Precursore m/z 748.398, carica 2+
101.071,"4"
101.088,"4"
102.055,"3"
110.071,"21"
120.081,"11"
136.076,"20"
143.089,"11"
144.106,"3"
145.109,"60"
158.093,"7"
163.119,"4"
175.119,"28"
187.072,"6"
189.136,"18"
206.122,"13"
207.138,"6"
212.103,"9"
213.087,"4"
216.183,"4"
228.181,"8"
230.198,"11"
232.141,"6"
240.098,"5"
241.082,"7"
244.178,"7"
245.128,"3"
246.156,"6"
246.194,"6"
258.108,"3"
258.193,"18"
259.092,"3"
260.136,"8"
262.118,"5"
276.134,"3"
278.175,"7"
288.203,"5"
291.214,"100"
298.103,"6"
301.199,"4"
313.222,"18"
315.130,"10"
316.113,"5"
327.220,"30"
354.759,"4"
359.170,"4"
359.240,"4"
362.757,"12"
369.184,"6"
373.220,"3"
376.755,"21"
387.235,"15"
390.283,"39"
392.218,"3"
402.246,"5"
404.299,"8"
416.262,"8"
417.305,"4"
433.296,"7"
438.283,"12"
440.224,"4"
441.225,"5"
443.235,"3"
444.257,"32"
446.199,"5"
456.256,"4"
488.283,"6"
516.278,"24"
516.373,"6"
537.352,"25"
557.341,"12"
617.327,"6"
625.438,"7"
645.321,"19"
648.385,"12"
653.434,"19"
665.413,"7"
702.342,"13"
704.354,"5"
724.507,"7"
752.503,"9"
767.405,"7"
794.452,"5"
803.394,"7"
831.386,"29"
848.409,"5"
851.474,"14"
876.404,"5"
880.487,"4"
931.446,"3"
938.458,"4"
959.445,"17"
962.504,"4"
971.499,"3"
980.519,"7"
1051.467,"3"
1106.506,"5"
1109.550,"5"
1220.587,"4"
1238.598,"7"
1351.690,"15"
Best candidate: [iTRAQ4plex]-LEEEGEQFVK[iTRAQ4plex]
Confidence: 0.99
Mods: an iTRAQ 4-plex tag on the N-terminus and an iTRAQ 4-plex tag on K10 | Calculated monoisotopic mass: 1494.7810 Da | Share of listed intensity explained: 48% | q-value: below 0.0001 | Source protein: Sterol carrier protein 2 (Scp2, P32020) | Observed mass: 1494.781 Da
Fragment matches:
* 101.07 = imm(Q)
* 102.06 = imm(E)
* 120.08 = imm(F)
* 145.11 = cleaved tag
* 230.20 = a1
* 258.19 = b1
* 291.21 = y1
* 298.10 = EEG-H2O internal
* 315.13 = GEQ internal
* 316.11 = EEG internal
* 359.24 = a2
* 387.24 = b2
* 390.28 = y2
* 488.28 = a3
* 516.28 = b3
* 537.35 = y3
* 617.33 = a4
* 645.32 = b4
* 648.39 = y4-NH3
* 665.41 = y4
* 702.34 = b5
* 794.45 = y5
* 803.39 = a6
* 831.39 = b6
* 851.47 = y6
* 931.45 = a7
* 959.45 = b7
* 962.50 = y7-H2O
* 980.52 = y7
* 1106.51 = b8
* 1109.55 = y8
* 1220.59 = y9-H2O
* 1238.60 = y9

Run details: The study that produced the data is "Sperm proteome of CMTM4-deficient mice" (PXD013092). Source species: Mus musculus. Experimental condition: material: sperm; itraq mix: Cmtm4 knockout and wild type. The proteins were cleaved with trypsin. Mass spectrometer used: Q Exactive.